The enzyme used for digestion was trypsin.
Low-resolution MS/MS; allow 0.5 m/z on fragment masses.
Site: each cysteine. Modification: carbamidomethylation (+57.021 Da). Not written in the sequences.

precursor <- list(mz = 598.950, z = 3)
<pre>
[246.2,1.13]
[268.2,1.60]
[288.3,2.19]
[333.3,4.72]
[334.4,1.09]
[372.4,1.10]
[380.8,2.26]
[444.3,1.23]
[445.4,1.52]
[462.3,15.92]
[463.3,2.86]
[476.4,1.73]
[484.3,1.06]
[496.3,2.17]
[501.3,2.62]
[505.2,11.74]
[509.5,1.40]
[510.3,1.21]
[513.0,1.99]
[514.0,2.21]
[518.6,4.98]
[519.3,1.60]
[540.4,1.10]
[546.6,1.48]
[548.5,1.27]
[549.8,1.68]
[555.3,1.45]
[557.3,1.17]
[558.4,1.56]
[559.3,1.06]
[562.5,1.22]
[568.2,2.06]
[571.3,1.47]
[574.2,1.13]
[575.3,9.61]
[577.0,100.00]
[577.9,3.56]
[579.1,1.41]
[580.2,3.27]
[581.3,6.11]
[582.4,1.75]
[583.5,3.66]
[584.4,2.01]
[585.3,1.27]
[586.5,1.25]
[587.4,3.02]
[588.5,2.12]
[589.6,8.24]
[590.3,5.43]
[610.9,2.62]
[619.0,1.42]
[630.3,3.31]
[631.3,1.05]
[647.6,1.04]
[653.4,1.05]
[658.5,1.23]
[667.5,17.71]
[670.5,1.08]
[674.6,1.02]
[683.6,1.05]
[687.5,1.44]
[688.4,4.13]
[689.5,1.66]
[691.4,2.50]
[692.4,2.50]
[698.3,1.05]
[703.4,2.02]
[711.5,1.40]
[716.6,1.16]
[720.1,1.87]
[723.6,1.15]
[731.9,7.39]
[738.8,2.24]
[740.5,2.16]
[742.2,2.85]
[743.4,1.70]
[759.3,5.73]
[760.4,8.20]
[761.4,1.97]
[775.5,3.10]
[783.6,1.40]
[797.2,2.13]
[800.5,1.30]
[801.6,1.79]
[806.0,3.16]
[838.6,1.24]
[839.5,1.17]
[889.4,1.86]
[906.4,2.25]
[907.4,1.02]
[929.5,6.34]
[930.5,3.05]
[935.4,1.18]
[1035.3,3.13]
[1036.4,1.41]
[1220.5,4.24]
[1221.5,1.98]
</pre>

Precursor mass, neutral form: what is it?
The value is 1793.828 Da, the product of (m/z − 1.00728) and 3.

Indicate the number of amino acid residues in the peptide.
Residue count: 16.

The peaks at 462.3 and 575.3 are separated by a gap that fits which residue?
The interval measures 113.0 and matches leucine or isoleucine (L/I), residue mass 113.1.

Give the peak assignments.
333.3 (y3+ +SAR), 462.3 (y4+ +E), 575.3 (y5+ +L), 703.4 (y6+ +Q), 760.4 (y7+ +G), 583.5 (y10++ +EFE), 740.5 (y13++ +NAE), 806.0 (y14++ +M), 501.3 (b5+), 630.3 (b6+ +E), 759.3 (b7+ +E), 906.4 (b8+ +F), 1035.3 (b9+ +E), 1220.5 (b11+ +GQ), 610.9 (b11++), 667.5 (b12++ +L), 775.5 (b14++ +ES), 463.3 (y4+ 13C), 631.3 (b6+ 13C), 761.4 (y7+ 13C), 907.4 (b8+ 13C), 1036.4 (b9+ 13C), 1221.5 (b11+ 13C)

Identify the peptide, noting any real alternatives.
{"IAMNAEEFEGQLESAR": "confident, 99%"}

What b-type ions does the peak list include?
b5, b6, b7, b8, b9, b11, b12 and b14.